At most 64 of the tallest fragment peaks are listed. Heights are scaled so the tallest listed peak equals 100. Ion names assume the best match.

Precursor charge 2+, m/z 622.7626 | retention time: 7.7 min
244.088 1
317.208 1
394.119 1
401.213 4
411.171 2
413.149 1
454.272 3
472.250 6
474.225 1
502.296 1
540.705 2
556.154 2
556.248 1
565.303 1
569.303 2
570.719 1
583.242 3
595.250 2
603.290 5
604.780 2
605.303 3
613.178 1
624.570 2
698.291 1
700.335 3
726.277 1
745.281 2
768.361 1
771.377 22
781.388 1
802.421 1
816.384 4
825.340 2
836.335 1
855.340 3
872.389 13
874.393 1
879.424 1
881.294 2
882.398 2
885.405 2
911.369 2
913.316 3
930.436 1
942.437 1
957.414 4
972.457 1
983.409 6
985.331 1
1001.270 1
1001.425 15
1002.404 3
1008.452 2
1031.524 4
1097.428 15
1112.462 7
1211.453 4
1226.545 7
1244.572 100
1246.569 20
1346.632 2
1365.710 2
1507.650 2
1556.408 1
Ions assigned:
y9	1001.425
y8	872.389
y10-NH3	1112.462
y9-H2O	983.409
y4	454.272
y6	700.335
y5	569.303
b10-H2O^2	540.705
y10-H2O^2	556.248
b9	985.331
b2	244.088
Assignment: DQEGDMDHGLK
Confidence in the match: secure
Modifications: none | Mass error: -2.6 ppm | Share of listed intensity explained: 17% | Protein match: Microtubule-associated protein tau (Mapt, P10637) | Residues: 23-33 | Precursor neutral mass: 1243.511 Da | Stretches of unproven order: D1-Q2, G4-D5, H8-G9, L10-K11

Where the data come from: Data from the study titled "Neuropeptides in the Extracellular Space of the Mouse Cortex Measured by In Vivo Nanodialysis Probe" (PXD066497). The sample originates from Mus musculus. Neuropeptides in the extracellular space of mouse primary somatosensory cortex were sampled in vivo with a membrane-free silicon nanodialysis probe and analysed by LC-MS (DDA-PASEF discovery, PRM-PASEF targeted). Somatosensory cortex tissue extracts were analysed by DDA to build a spectral library and to compare peptides with local mRNA expression. The peptides under study were measured in the absence of a protease digestion step. Spectra from timsTOF Pro.